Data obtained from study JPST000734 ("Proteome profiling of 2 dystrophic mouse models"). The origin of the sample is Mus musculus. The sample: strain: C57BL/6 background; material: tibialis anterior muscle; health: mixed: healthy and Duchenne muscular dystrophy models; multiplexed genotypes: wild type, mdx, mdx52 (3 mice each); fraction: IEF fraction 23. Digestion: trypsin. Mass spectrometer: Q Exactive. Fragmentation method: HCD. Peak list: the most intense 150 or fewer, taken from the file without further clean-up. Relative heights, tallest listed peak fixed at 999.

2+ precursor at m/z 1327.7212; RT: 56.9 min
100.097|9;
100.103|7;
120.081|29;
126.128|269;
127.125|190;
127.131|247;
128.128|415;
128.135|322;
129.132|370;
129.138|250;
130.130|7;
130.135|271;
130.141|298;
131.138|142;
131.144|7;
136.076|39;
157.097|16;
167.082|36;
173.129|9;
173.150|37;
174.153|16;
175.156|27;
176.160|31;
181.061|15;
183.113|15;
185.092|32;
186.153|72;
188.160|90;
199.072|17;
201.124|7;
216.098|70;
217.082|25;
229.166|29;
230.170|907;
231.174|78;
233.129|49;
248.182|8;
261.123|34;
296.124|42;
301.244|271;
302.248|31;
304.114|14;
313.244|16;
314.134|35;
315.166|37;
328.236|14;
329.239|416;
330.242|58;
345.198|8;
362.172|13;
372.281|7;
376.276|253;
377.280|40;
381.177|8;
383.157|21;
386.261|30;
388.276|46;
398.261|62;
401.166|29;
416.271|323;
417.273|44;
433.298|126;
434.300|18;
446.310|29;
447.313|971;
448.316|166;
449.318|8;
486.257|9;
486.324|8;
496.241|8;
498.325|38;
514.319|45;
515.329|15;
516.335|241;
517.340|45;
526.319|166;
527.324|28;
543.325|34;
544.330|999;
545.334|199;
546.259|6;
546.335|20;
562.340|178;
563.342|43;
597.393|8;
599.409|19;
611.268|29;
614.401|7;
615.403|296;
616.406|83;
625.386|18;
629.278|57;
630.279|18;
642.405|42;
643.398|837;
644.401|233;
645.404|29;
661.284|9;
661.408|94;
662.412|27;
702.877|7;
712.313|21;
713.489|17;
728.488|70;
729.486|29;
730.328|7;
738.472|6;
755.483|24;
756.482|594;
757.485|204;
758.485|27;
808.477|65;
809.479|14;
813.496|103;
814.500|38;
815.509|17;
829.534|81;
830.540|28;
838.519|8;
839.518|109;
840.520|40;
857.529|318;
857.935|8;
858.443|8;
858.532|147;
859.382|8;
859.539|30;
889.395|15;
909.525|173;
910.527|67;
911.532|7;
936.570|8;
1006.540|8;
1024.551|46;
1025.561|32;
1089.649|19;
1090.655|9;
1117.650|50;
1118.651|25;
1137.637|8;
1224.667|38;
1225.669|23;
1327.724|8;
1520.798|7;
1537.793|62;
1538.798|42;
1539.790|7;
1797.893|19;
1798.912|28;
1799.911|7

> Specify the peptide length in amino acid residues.
Residue count: 20.

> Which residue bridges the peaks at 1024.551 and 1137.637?
Between the peaks lies a gap of 113.086, matching leucine or isoleucine (L/I), for which the residue mass is 113.084.

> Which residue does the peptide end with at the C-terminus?
K, lysine.

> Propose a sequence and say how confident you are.
(+229.16)-VSQVLTPYPSESLDTFVDAK(+229.16) [99%]

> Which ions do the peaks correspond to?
[(376.28, "y(1)"), (447.31, "y(2)"), (562.34, "y(3)"), (661.41, "y(4)"), (808.48, "y(5)"), (909.53, "y(6)"), (1024.55, "y(7)"), (1137.64, "y(8)"), (1224.67, "y(9)"), (1537.79, "y(12)"), (329.24, "b(1)"), (416.27, "b(2)"), (544.33, "b(3)"), (643.40, "b(4)"), (756.48, "b(5)"), (857.53, "b(6)"), (1117.65, "b(8)"), (398.26, "b(2)-H2O"), (526.32, "b(3)-H2O"), (625.39, "b(4)-H2O"), (738.47, "b(5)-H2O"), (839.52, "b(6)-H2O"), (936.57, "b(7)-H2O"), (301.24, "a(1)"), (388.28, "a(2)"), (516.34, "a(3)"), (615.40, "a(4)"), (728.49, "a(5)"), (829.53, "a(6)"), (1089.65, "a(8)"), (1327.72, "parent²⁺"), (157.10, "PS-CO internal"), (167.08, "PS-H2O internal"), (173.13, "SL-CO internal"), (183.11, "SL-H2O internal"), (185.09, "PS internal"), (199.07, "SE-H2O internal"), (201.12, "SL internal"), (216.10, "SQ internal"), (217.08, "SE internal"), (233.13, "PY-CO internal"), (261.12, "PY internal"), (296.12, "PSE-H2O internal"), (304.11, "SES internal"), (314.13, "PSE internal"), (315.17, "SQV internal"), (362.17, "TPY internal"), (401.17, "PSES internal"), (629.28, "PSESLD internal"), (661.28, "PYPSES internal"), (120.08, "imm F"), (136.08, "imm Y"), (230.17, "cleaved tag"), (126.13, "reporter ion"), (127.13, "reporter ion"), (127.13, "reporter ion"), (128.13, "reporter ion"), (128.14, "reporter ion"), (129.13, "reporter ion"), (129.14, "reporter ion"), (130.13, "reporter ion"), (130.14, "reporter ion"), (130.14, "reporter ion"), (131.14, "reporter ion"), (131.14, "reporter ion"), (231.17, "cleaved tag 13C"), (302.25, "a(1) 13C"), (330.24, "b(1) 13C"), (377.28, "y(1) 13C"), (417.27, "b(2) 13C"), (448.32, "y(2) 13C"), (449.32, "y(2) 13C2"), (517.34, "a(3) 13C"), (527.32, "b(3)-H2O 13C"), (545.33, "b(3) 13C"), (546.34, "b(3) 13C2"), (563.34, "y(3) 13C"), (616.41, "a(4) 13C"), (630.28, "PSESLD internal 13C"), (644.40, "b(4) 13C"), (645.40, "b(4) 13C2"), (662.41, "y(4) 13C"), (729.49, "a(5) 13C"), (757.49, "b(5) 13C"), (758.49, "b(5) 13C2"), (809.48, "y(5) 13C"), (830.54, "a(6) 13C"), (840.52, "b(6)-H2O 13C"), (858.53, "b(6) 13C"), (859.54, "b(6) 13C2"), (910.53, "y(6) 13C"), (911.53, "y(6) 13C2"), (1025.56, "y(7) 13C"), (1090.66, "a(8) 13C"), (1118.65, "b(8) 13C"), (1225.67, "y(9) 13C"), (1538.80, "y(12) 13C"), (1539.79, "y(12) 13C2")]

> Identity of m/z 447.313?
Ion y(2) is the peak at m/z 447.313: the last 2 residues (AK), charge 1+.